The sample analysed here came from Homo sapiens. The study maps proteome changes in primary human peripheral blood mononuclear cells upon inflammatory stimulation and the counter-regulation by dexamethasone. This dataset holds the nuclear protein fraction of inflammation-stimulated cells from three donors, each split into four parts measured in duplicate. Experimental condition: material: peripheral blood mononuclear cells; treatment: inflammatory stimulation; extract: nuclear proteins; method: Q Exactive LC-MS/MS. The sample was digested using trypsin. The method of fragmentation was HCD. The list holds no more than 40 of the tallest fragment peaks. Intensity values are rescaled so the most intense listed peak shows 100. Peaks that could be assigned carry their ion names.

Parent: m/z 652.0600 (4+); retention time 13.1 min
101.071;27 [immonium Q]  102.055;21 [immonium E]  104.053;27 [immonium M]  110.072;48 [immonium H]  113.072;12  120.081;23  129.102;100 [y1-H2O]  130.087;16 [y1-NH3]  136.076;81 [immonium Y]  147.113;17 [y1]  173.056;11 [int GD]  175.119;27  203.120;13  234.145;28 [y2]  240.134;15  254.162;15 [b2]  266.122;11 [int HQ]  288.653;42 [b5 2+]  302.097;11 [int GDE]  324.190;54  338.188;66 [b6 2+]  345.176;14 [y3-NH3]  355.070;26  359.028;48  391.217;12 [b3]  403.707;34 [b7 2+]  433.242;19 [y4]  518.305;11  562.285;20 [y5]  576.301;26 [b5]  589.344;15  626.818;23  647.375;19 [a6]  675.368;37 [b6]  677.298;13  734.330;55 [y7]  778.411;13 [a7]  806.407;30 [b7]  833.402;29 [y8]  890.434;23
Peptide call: PRHQGVMVGMGQ(+0.98)KDSYVGDEAQSK
Confidence: 80%
Competing matches: PRHQGVMVGMGQKDSYVGDEAQSK at M+1 (15%)
Observed mass: 2604.211 Da